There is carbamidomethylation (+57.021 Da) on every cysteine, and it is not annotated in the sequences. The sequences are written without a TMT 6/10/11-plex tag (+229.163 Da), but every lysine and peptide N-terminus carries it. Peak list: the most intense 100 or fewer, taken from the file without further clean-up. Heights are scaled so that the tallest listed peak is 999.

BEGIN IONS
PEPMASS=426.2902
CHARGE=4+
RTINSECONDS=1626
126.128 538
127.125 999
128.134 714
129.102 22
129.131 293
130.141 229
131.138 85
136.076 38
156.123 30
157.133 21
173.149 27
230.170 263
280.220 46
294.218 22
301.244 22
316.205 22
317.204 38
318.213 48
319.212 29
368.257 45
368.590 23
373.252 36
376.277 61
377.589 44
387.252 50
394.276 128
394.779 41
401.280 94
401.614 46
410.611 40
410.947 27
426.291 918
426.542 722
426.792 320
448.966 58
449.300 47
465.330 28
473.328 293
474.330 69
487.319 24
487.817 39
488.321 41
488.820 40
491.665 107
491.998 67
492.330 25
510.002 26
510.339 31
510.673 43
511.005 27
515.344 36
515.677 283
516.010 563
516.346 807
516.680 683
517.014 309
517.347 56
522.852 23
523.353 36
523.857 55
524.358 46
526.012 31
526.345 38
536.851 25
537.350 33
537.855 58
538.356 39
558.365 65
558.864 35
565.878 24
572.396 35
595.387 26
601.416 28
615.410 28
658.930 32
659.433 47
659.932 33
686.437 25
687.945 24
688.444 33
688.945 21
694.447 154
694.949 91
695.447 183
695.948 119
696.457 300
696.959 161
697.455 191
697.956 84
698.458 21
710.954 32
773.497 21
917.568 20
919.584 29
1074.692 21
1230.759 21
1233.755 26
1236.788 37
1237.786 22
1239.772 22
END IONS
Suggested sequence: KGEKVPK (fairly high, 90%)
Modifications: only the fixed ones
Chemical formula: C67[13C]16H144N14[15N]4O18
Theoretical neutral mass: 1701.1324 Da
Precursor mass error: -0.4 ppm
Protein match: Non-histone chromosomal protein HMG-17 (HMGN2, P05204)
Position in protein: 48-54
Neutral mass: 1701.132 Da
Order not shown by the fragments: G2-E3
Peak assignments:
376.277	y1 +K
473.328	y2 +P
572.396	y3 +V
465.330	y4(2+) +K
558.365	y6(2+) +GE
294.218	b1(2+) +K
773.497	b3 +GE
387.252	b3(2+)
565.878	b4(2+) +K
377.589	b4(3+)
615.410	b5(2+) +V
410.611	b5(3+)
426.291	precursor(4+)
230.170	cleaved tag
126.128	reporter ion
127.125	reporter ion
128.134	reporter ion
129.131	reporter ion
130.141	reporter ion
131.138	reporter ion
410.947	b5(3+) iso1
426.542	precursor(4+) iso1
426.792	precursor(4+) iso2
474.330	y2 iso1
558.864	y6(2+) iso1

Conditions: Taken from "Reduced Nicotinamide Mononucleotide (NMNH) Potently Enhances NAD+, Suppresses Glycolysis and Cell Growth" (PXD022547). The analysed material came from Homo sapiens. Experimental condition: material: cultured cells. The peptides come from proteins digested with trypsin. Acquisition details: instrument Orbitrap Fusion Lumos, fragmentation HCD.